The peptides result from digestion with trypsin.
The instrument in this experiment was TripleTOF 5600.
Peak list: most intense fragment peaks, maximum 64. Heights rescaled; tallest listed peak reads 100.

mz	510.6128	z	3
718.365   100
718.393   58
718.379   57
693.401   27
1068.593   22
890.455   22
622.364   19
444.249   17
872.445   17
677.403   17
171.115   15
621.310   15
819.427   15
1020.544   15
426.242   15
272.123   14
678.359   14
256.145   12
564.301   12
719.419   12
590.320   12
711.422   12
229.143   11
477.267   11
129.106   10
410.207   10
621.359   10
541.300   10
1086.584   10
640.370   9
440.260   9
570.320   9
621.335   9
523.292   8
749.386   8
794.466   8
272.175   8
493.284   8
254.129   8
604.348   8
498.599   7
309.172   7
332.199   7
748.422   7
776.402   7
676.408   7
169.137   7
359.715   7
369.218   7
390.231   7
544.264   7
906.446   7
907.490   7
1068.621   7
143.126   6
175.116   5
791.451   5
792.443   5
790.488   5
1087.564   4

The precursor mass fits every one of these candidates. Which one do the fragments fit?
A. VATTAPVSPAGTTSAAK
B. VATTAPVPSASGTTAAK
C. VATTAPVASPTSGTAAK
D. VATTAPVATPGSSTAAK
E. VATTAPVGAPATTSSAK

Answer: D

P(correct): 99%
Peak assignments: y4 at 390.231 | y5 at 477.267 | y6 at 564.301 | y7 at 621.310 | y8 at 718.379 | y9 at 819.427 | y9^2 at 410.207 | y10 at 890.455 | y12 at 1086.584 | b2 at 171.115 | b5 at 444.249 | b6 at 541.300 | b7 at 640.370 | b8 at 711.422 | y1-H2O at 129.106 | y10-H2O at 872.445 | y12-H2O at 1068.593 | y13-H2O^2 at 570.320 | b5-H2O at 426.242 | b6-H2O at 523.292 | b7-H2O at 622.364 | b8-H2O at 693.401 | internal TAPV at 369.218